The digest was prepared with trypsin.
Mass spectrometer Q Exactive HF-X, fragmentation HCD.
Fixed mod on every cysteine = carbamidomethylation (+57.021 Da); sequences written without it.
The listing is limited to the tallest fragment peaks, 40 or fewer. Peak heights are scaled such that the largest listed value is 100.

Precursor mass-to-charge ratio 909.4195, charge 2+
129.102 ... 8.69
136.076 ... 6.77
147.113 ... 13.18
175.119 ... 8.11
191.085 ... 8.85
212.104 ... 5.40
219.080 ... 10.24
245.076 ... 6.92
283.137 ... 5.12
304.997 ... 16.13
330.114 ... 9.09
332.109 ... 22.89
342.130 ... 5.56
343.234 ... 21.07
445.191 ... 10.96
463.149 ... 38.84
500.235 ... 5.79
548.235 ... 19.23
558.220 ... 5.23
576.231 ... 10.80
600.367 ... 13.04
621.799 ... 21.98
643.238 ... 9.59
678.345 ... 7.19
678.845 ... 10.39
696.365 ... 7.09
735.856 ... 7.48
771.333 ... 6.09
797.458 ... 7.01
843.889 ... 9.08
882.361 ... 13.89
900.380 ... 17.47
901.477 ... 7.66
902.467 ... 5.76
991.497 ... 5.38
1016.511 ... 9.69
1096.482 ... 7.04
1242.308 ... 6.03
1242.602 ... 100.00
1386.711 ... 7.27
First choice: MSEDLPEDWDKEPVK
Reliability: 99%
Modifications: none; Precursor mass error: +3.0 ppm; Precursor neutral mass: 1816.824 Da
Fragment assignments:
129.102  y1-H2O
147.113  y1
191.085  a2
219.080  b2
245.076  internal ED
330.114  b3-H2O
332.109  internal SED
342.130  internal PED
343.234  y3
445.191  internal SEDL
463.149  b4
500.235  y8-NH3²⁺
548.235  a5
558.220  b5-H2O
576.231  b5
600.367  y5
621.799  y10²⁺
643.238  internal PEDWD
678.345  y11²⁺
678.845  y11²⁺ isotope
735.856  y12²⁺
771.333  internal PEDWDK
843.889  y14²⁺
901.477  y7
1016.511  y8
1242.602  y10